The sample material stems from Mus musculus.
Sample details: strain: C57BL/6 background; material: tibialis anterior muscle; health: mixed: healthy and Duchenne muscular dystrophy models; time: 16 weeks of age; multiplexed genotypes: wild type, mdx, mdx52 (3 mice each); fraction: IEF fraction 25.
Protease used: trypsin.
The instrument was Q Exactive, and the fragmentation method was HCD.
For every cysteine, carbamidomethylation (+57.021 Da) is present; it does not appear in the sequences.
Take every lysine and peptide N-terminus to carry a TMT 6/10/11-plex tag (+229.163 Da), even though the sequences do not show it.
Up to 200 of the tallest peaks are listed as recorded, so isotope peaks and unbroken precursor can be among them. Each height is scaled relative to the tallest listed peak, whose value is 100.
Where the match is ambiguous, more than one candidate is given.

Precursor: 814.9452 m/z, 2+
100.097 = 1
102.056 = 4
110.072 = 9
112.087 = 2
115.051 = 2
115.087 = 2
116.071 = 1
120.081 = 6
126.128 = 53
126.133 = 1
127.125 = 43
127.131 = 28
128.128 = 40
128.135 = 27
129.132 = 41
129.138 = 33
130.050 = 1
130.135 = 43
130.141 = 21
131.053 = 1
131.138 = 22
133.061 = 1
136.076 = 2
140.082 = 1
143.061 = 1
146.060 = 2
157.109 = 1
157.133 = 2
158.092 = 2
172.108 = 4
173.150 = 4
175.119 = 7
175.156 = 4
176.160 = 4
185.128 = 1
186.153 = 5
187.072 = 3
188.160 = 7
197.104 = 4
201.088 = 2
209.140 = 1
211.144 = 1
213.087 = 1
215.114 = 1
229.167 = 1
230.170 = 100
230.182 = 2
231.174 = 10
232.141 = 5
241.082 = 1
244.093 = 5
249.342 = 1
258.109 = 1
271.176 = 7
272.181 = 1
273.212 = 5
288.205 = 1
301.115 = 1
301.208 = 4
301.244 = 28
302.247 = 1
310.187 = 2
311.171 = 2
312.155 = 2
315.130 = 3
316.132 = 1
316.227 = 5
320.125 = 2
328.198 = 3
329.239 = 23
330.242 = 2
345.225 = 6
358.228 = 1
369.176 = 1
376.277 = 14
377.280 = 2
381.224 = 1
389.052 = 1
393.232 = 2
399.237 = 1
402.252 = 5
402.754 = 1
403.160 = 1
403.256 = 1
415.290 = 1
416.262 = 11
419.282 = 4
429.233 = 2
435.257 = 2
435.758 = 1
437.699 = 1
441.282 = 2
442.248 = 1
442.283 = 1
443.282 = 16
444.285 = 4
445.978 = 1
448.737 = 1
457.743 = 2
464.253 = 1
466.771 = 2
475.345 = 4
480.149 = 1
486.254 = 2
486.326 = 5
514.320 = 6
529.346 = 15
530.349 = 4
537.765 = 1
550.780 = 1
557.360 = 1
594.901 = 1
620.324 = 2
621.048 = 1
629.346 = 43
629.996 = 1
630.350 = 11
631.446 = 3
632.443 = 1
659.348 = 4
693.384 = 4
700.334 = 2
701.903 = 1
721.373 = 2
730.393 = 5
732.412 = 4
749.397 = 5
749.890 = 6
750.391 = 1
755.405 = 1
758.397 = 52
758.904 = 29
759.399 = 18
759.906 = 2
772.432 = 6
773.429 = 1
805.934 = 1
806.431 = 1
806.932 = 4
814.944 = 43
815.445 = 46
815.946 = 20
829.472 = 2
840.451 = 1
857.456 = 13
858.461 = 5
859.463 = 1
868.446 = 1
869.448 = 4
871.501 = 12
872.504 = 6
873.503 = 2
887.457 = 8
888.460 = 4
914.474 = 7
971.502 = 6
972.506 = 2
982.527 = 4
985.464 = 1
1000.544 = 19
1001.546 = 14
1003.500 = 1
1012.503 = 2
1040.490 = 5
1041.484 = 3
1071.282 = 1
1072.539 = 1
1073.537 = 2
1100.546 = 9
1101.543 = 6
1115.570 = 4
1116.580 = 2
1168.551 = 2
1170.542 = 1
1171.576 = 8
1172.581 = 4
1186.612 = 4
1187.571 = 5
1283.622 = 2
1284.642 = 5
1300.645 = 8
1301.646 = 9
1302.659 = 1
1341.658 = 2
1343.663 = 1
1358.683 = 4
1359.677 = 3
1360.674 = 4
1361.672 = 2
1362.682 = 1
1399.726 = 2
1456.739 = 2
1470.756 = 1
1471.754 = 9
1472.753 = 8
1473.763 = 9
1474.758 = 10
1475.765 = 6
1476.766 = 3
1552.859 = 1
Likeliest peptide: VNADEVGGEALGRL (prob. 99%)
Chemical formula: C66[13C]4H118N19[15N]O24; Calculated monoisotopic mass: 1627.8732 Da; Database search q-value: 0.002; Observed mass: 1627.876 Da; Stretches of unproven order: none
Explained peaks: 288.205 [y2] | 345.225 [y3] | 529.346 [y5] | 772.432 [y8] | 871.501 [y9] | 1000.544 [y10] | 1115.570 [y11] | 1186.612 [y12] | 1300.645 [y13] | 329.239 [b1] | 443.282 [b2] | 514.320 [b3] | 629.346 [b4] | 857.456 [b6] | 914.474 [b7] | 971.502 [b8] | 1100.546 [b9] | 1171.576 [b10] | 749.397 [b13++] | 271.176 [y2-NH3] | 328.198 [y3-NH3] | 441.282 [y4-NH3] | 755.405 [y8-NH3] | 982.527 [y10-H2O] | 1283.622 [y13-NH3] | 301.244 [a1] | 415.290 [a2] | 486.326 [a3] | 805.934 [p-H2O++] | 814.944 [p++] | 115.051 [internal GG] | 157.133 [internal AL-CO] | 185.128 [internal AL] | 187.072 [internal AD] | 201.088 [internal EA] | 244.093 [internal GGE] | 258.109 [internal GEA] | 301.115 [internal NAD] | 315.130 [internal GGEA] | 102.056 [Imm-E] | 112.087 [Imm-R-NH3] | 230.170 [whole tag] | 126.128 [reporter] | 126.133 [reporter] | 127.125 [reporter] | 127.131 [reporter] | 128.128 [reporter] | 128.135 [reporter] | 129.132 [reporter] | 129.138 [reporter] | 130.135 [reporter] | 130.141 [reporter] | 131.138 [reporter] | 231.174 [whole tag 13C] | 272.181 [y2-NH3 13C] | 302.247 [a1 13C] | 316.132 [internal GGEA 13C] | 330.242 [b1 13C] | 442.283 [y4-NH3 13C] | 444.285 [b2 13C] | 530.349 [y5 13C] | 630.350 [b4 13C] | 773.429 [y8 13C] | 806.431 [p-H2O++ 13C] | 815.445 [p++ 13C] | 815.946 [p++ 13C2] | 858.461 [b6 13C] | 859.463 [b6 13C2] | 872.504 [y9 13C] | 873.503 [y9 13C2] | 972.506 [b8 13C] | 1001.546 [y10 13C] | 1101.543 [b9 13C] | 1116.580 [y11 13C] | 1172.581 [b10 13C] | 1301.646 [y13 13C] | 1302.659 [y13 13C2]